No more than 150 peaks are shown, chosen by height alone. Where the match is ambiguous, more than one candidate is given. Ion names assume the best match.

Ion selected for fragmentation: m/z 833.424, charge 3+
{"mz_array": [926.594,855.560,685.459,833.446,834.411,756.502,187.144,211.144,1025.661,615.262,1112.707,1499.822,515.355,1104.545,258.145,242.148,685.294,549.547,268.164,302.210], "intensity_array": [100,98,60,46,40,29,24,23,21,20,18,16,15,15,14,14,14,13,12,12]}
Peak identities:
515.355: y5
685.459: y7 +GI
756.502: y8 +A
855.560: y9 +V
926.594: y10 +A
1025.661: y11 +V
1112.707: y12 +S
242.148: int IQ
258.145: int ASV
Candidates, best first:
#1 YC[Carbamidomethyl]TFNDDIQGTASVAVAGILAALK, highly likely, 90%
Modifications: carbamidomethylation on C2
Calculated monoisotopic mass: 2497.2523 Da
Protein: Malic enzyme (me3, A4QPA0)
Residues: 297-320
Taxon: Danio rerio
Residues the ladder does not order: Y1-A12, G18-I19, L20-K24

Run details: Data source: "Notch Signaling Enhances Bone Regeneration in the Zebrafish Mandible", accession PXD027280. organism=Danio rerio. Sample details: material: regenerating mandible tissue. Digested with trypsin. The instrument used was Q Exactive HF. Peaks come from MaxQuant's processed lists, in which most multiply charged fragments are given as 1+.